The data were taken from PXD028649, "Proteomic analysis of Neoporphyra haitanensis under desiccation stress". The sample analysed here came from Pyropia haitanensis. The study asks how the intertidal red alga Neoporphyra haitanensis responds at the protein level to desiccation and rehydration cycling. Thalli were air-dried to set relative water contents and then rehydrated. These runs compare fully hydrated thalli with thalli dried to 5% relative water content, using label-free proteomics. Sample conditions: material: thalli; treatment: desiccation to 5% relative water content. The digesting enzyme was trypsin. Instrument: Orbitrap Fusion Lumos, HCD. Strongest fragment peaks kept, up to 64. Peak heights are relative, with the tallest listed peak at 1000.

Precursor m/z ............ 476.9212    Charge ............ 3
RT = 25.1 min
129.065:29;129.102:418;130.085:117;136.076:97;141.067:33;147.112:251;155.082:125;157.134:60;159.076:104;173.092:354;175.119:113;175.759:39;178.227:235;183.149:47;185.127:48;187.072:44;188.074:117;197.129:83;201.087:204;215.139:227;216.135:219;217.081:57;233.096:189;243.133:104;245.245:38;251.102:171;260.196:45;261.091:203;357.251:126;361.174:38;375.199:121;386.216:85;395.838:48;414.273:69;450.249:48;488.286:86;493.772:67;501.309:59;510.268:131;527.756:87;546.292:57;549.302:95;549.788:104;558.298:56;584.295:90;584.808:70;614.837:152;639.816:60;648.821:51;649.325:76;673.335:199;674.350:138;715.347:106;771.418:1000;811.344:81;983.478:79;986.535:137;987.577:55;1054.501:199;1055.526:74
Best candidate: AELESKPWIAER
Match confidence: confident
Mods: none; Formula: C64H101N17O20; Precursor mass error: +0.6 ppm; Cleavages seen: 8 of 11; Measured neutral mass: 1427.742 Da; Order not shown by the fragments: A1-E2, S5-K6, A10-E11
What each peak is:
173.092	a2
175.119	y1
201.087	b2
375.199	y3
386.216	y6(2+)
488.286	y4
493.772	y8(2+)
549.788	y9-NH3(2+)
558.298	y9(2+)
614.837	y10(2+)
674.350	y5
771.418	y6
986.535	y8